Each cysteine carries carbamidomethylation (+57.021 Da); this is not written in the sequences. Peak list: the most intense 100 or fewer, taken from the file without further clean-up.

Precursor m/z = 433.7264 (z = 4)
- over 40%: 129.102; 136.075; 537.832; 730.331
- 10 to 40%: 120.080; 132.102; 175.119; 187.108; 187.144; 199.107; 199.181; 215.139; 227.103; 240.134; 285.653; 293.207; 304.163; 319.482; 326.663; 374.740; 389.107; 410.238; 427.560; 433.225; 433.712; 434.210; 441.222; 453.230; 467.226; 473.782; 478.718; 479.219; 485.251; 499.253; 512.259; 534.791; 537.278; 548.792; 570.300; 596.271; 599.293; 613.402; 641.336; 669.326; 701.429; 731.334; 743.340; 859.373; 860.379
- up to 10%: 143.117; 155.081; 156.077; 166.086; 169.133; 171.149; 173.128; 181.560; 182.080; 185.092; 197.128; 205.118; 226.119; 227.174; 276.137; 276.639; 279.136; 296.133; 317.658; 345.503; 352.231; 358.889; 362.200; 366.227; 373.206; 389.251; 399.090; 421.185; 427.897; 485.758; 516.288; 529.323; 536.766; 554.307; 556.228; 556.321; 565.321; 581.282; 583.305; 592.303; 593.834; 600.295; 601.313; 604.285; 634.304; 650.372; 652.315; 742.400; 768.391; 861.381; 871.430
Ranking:
- KKVGSLYPEMSAHER (0.99)
Modifications: none | Monoisotopic mass: 1730.8774 Da | Intensity explained: 33% | Bonds covered: 10 of 14 | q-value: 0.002 | Protein match: Dynactin subunit 1 (DCTN1, Q14203) | Protein's organism: Homo sapiens | Observed mass: 1730.876 Da
Fragment ions: b2++ = 129.102, immonium Y = 136.075, y1 = 175.119, y2 = 304.163, y8+++ = 319.482, y7-H2O++ = 421.185, y3 = 441.222, y8++ = 478.718, y8++ iso1 = 479.219, y4 = 512.259, y5-H2O = 581.282, y5 = 599.293, y5 iso1 = 600.295, b6 = 613.402, y6 = 730.331, y6 iso1 = 731.334, y7 = 859.373, y7 iso1 = 860.379, y7 iso2 = 861.381

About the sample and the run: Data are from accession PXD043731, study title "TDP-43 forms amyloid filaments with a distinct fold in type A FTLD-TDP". The sample under study is from Homo sapiens. Proteins were cut into peptides with chymotrypsin. The spectra come from Orbitrap Eclipse, and fragmentation was by HCD.